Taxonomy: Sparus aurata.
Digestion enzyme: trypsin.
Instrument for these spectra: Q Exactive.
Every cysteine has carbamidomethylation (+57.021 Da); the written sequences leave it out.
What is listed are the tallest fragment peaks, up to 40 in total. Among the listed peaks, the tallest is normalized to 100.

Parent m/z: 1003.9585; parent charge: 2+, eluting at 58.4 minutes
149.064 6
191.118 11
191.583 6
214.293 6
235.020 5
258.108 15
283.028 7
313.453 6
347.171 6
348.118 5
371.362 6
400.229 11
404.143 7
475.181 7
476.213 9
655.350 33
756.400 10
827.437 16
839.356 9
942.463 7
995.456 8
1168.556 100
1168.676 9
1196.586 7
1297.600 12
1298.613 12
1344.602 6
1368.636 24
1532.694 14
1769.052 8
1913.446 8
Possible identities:
1) AFQEYAEPEDATPASPQR: 99%
Modifications: none | Molecular formula: C87H127N23O32 | Mass error: +0.3 ppm | Share of listed intensity explained: 70% | Cleavages seen: 10 of 17 | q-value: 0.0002 | Species: Sparus aurata | Observed mass: 2005.902 Da
Fragment ions: 191.118 [a2], 258.108 [QE internal], 347.171 [b3], 400.229 [y3], 476.213 [b4], 655.350 [y6], 756.400 [y7], 827.437 [y8], 839.356 [b7], 942.463 [y9], 1168.556 [y11], 1297.600 [y12], 1298.613 [y12 iso1], 1368.636 [y13]